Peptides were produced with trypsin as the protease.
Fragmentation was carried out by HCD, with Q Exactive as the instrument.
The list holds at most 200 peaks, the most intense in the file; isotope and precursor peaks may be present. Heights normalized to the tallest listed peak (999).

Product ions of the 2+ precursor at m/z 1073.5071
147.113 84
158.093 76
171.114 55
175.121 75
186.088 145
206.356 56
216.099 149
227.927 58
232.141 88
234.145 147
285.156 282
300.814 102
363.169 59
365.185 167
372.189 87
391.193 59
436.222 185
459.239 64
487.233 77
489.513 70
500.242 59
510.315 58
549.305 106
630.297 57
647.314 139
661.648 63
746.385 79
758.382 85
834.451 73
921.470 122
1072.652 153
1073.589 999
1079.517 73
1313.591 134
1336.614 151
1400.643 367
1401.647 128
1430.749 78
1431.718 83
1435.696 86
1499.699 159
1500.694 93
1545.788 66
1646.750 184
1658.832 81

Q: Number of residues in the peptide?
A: Its length is 21 residues.

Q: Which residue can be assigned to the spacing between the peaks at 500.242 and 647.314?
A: The residue mass of phenylalanine (F) is 147.068, which matches the gap of 147.072.

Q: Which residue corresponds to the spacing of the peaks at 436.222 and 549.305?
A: A difference of 113.083 is observed; it matches leucine or isoleucine (L/I), residue mass 113.084.

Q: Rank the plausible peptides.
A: NAVSQFVSSM[Oxidation]SASADVLAMSK (prob. 0.99)

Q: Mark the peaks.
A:
  147.113 y1
  158.093 a2
  171.114 AV internal
  186.088 b2
  216.099 SQ internal
  234.145 y2
  285.156 b3
  365.185 y3
  372.189 b4
  436.222 y4
  500.242 b5
  549.305 y5
  630.297 b6-NH3
  647.314 b6
  746.385 b7
  834.451 y8
  921.470 y9
  1079.517 y11
  1313.591 y13
  1400.643 y14
  1401.647 y14 iso1
  1499.699 y15
  1500.694 y15 iso1
  1646.750 y16

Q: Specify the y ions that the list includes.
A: y1, y2, y3, y4, y5, y8, y9, y11, y13, y14, y15 and y16.

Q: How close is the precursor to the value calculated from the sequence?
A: With a calculated m/z of 1073.5114, the error comes to -4.0 ppm.